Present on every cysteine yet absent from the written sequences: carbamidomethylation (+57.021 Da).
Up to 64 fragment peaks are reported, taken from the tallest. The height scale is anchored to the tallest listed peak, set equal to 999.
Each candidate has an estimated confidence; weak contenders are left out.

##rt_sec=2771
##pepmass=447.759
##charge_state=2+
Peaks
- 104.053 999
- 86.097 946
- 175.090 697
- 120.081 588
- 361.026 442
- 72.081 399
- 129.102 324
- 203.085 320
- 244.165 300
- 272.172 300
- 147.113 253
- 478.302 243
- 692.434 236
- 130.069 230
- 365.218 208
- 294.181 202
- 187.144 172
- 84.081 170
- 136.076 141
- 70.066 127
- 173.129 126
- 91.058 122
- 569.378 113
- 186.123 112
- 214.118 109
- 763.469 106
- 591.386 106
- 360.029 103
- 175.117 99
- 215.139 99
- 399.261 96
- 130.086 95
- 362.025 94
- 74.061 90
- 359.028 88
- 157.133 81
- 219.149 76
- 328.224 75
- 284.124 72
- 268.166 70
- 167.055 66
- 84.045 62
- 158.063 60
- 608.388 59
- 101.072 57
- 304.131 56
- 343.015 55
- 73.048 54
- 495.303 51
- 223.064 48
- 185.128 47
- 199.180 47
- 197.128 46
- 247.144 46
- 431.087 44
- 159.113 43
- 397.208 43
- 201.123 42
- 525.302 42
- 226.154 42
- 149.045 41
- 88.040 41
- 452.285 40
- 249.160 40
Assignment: MATILAFK
Estimated probability: 99%
Mods: none | Formula: C42H71N9O10S | Monoisotopic mass: 893.5045 Da | Backbone bonds with an ion: 7 of 7 | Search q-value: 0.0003 | Order not shown by the fragments: none
Peak labels: immonium T (74.061); immonium K-NH3 (84.081); immonium L/I (86.097); immonium M (104.053); immonium F (120.081); y1-H2O (129.102); y1-NH3 (130.086); y1 (147.113); internal LA-CO (157.133); a2 (175.090); internal LA (185.128); internal TI-CO (187.144); internal TI-H2O (197.128); b2 (203.085); internal TI (215.139); y2 (294.181); b3 (304.131); internal TIL (328.224); y3 (365.218); internal ATIL (399.261); y4 (478.302); y5 (591.386); y6 (692.434); y7 (763.469)

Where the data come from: Digestion protease: trypsin.